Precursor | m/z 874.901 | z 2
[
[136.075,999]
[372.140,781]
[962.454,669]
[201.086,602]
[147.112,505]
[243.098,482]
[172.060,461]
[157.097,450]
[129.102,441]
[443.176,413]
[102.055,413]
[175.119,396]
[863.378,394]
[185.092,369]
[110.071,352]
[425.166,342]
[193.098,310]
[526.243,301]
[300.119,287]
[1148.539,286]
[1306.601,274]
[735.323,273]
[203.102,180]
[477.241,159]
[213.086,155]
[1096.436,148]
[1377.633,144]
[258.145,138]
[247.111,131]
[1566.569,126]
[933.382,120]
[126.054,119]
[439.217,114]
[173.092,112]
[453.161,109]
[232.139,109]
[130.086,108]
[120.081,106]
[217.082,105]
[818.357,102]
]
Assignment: (+42.01)-EAEAGTSVVQEESSAGR
Reliability: 99%
Modified residues: acetylation on the N-terminus; Formula: C69H113N21O32; Calculated monoisotopic mass: 1747.7861 Da; Explained intensity: 52%; Cleavages seen: 11 of 16; Organism: Homo sapiens; Stretches of unproven order: G5-T6, S7-V8, S13-A15
Ion assignments: y(1) 175.119, y(2) 232.139, y(5) 477.241, y(7) 735.323, y(8) 863.378, y(9) 962.454, y(11) 1148.539, y(13) 1306.601, b(1) 172.060, b(2) 243.098, b(3) 372.140, b(4) 443.176, b(4)-18 425.166, internal AE-28 173.092, internal AE 201.086, internal ES 217.082, Imm-E 102.055

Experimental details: The sample was prepared from Homo sapiens. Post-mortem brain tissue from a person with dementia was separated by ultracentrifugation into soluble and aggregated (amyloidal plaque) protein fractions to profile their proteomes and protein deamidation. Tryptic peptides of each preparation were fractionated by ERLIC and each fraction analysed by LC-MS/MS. The sample: run type: fraction series; material: post-mortem brain tissue; clinical group: dementia; fraction: ERLIC fraction 18. Protease used: trypsin. Note that fragmentation was by HCD.